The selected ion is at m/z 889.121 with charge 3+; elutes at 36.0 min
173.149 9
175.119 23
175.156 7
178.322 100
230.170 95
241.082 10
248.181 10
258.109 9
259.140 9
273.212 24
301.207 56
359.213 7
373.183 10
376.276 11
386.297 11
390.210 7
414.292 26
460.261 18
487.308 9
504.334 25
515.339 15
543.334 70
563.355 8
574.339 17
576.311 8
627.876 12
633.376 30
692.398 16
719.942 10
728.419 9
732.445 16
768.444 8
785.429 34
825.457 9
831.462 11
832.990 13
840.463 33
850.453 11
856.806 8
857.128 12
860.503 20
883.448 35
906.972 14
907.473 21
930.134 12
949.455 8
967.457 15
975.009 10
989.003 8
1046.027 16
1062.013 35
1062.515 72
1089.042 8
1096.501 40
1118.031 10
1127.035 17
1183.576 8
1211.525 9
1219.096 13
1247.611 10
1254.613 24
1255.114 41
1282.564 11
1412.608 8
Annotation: y1 175.119 | y3 390.210 | y5 576.311 | y8 967.457 | y9 1096.501 | y10 1211.525 | y11 1282.564 | y14(2+) 949.455 | y16(2+) 1062.013 | b1 301.207 | b2 414.292 | b3 543.334 | b5 768.444 | b6(2+) 563.355 | b7(2+) 627.876 | b8(2+) 692.398 | b10(2+) 785.429 | b12(2+) 906.972 | b15(2+) 1089.042 | y2-NH3 259.140 | y3-NH3 373.183 | y17-NH3(2+) 1118.031 | a1 273.212 | a2 386.297 | a3 515.339 | prec-NH3(3+) 883.448 | internal K(+229.16)E 487.308 | cleaved tag 230.170 | b12(2+) isotope 907.473 | y16(2+) isotope 1062.515
First choice: (+229.16)-AIEPQK(+229.16)EEADENYNSVNTR (very strong)
Modified residues: a TMT 6/10/11-plex tag on the N-terminus and a TMT 6/10/11-plex tag on K6
Elemental formula: C107[13C]8H183N29[15N]2O41
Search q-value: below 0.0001
From protein: Syntaxin-4 (Stx4, P70452)
Position in protein: 103-121
Protein's organism: Mus musculus
Observed mass: 2664.341 Da
Residues the ladder does not order: P4-Q5, Y13-N14, N17-T18

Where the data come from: This one is from Mus musculus. Sample details: strain: C57BL/6J; material: quadriceps muscle; extract: TiO2 phosphopeptide enrichment (acetyl-lysine flow-through); sex: male; mixed groups: young, aged, aged + Corylin, pooled reference. The proteins were cleaved with trypsin. What were the spectra measured on? Orbitrap Fusion Lumos.